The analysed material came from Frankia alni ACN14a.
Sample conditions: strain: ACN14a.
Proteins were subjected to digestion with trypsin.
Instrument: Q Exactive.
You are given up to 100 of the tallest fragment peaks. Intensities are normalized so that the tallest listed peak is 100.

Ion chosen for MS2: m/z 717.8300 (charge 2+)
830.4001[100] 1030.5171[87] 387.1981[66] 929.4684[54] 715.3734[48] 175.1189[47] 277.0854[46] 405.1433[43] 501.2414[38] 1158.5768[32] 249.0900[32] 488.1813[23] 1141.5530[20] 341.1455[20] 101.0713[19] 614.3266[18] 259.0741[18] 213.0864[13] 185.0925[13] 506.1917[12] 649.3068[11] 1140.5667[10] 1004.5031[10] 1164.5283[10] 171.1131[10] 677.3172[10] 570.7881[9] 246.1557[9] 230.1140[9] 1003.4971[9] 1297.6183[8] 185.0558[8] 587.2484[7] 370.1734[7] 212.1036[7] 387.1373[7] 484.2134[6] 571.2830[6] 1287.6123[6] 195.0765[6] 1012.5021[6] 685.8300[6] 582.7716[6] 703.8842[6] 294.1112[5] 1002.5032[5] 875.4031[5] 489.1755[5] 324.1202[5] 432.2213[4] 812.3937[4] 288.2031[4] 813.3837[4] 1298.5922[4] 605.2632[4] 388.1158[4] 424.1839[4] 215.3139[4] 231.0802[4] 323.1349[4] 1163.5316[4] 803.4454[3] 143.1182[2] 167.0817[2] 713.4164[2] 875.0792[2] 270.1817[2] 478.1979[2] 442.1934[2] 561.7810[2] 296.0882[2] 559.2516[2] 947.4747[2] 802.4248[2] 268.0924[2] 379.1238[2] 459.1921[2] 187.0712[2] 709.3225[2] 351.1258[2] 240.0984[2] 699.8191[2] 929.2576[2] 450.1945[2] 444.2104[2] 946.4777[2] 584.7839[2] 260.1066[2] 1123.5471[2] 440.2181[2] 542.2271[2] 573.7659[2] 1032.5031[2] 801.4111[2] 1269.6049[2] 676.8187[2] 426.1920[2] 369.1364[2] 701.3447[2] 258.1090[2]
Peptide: M[+15.9949]EQTVDTLNPDR (near certain, 99%)
PTMs: oxidation on M1; Explained intensity: 78%; Bond coverage: 10 of 11; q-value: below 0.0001; Source protein: Polyribonucleotide nucleotidyltransferase (pnp, Q0RDT1); Position in protein: 385-396; Organism: Frankia alni; Precursor neutral mass: 1433.645 Da; Residues the ladder does not order: P10-D11
Fragment ions: 101.0713 = immonium Q, 175.1189 = y1, 212.1036 = NP internal, 213.0864 = b2-CH4SO, 230.1140 = QT internal, 240.0984 = EQ-H2O internal, 249.0900 = a2, 258.1090 = EQ internal, 259.0741 = b2-H2O, 277.0854 = b2, 341.1455 = b3-CH4SO, 370.1734 = y3-NH3, 387.1373 = b3-H2O, 387.1981 = y3, 388.1158 = b3-NH3, 405.1433 = b3, 442.1934 = b4-CH4SO, 444.2104 = QTVD internal, 478.1979 = a4, 484.2134 = y4-NH3, 488.1813 = b4-H2O, 501.2414 = y4, 506.1917 = b4, 570.7881 = y10-H2O^2, 571.2830 = y10-NH3^2, 587.2484 = b5-H2O, 605.2632 = b5, 614.3266 = y5, 685.8300 = precursor-CH4SO^2, 709.3225 = precursor-NH3^2, 715.3734 = y6, 812.3937 = y7-H2O, 830.4001 = y7, 929.4684 = y8, 1012.5021 = y9-H2O, 1030.5171 = y9, 1140.5667 = y10-H2O, 1141.5530 = y10-NH3, 1158.5768 = y10, 1269.6049 = y11-H2O, 1287.6123 = y11